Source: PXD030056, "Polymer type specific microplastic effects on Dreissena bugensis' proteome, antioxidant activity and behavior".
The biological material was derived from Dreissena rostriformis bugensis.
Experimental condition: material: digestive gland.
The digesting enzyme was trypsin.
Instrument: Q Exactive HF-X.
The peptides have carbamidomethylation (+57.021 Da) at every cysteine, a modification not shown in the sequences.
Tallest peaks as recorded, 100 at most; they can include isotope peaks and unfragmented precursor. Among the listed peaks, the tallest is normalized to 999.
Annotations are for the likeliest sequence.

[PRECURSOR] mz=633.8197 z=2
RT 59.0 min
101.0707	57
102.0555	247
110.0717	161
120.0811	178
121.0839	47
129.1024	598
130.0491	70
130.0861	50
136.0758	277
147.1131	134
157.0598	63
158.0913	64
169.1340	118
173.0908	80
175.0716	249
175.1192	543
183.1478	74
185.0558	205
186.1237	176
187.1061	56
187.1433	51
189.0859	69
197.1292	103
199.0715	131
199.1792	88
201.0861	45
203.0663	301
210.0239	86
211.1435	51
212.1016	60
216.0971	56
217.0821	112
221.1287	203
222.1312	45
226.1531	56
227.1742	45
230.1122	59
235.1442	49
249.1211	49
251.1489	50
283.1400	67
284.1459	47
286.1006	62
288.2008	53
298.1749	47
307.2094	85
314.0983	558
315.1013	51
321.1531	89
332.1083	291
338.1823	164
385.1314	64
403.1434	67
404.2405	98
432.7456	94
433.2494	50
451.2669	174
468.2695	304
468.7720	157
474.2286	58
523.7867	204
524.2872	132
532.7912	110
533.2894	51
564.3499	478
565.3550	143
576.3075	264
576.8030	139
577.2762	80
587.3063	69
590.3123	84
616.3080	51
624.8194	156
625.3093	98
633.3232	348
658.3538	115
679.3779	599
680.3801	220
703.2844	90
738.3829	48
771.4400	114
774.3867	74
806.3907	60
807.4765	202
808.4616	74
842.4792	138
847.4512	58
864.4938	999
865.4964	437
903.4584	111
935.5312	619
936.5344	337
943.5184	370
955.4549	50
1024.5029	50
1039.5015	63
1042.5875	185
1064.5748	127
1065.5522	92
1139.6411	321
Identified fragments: 175.1192 y1, 338.1823 y2, 451.2669 y3, 564.3499 y4, 679.3779 y5, 807.4765 y6, 404.2405 y6^2+, 864.4938 y7, 935.5312 y8, 468.2695 y8^2+, 1064.5748 y9, 532.7912 y9^2+, 576.3075 y10^2+, 203.0663 b2, 332.1083 b3, 403.1434 b4, 703.2844 b7, 158.0913 y1-17, 321.1531 y2-17, 523.7867 y9-18^2+, 185.0558 b2-18, 314.0983 b3-18, 385.1314 b4-18, 175.0716 a2, 624.8194 prec-18^2+, 625.3093 prec-17^2+, 173.0908 int EA-28, 186.1237 int GK, 189.0859 int SE-28, 199.0715 int SE-18, 199.1792 int LL-28, 201.0861 int EA, 217.0821 int SE, 227.1742 int LL, 102.0555 imm(E), 136.0758 imm(Y), 315.1013 b3-18 13C, 468.7720 y8^2+ 13C, 524.2872 y9-18^2+ 13C, 533.2894 y9^2+ 13C, 565.3550 y4 13C, 680.3801 y5 13C, 865.4964 y7 13C, 936.5344 y8 13C
First choice: DSEAGKDLLYR 99%
PTMs: none
Chemical formula: C54H87N15O20
Calculated monoisotopic mass: 1265.6252 Da
Precursor mass error: -0.3 ppm
Share of listed intensity explained: 63%
Cleavages seen: 10 of 10
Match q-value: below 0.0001
Source protein: Sorting nexin/Vps5-like C-terminal domain-containing protein (DPMN_098889, A0A9D4R6S2)
Position in protein: 130-140
Stretches of unproven order: none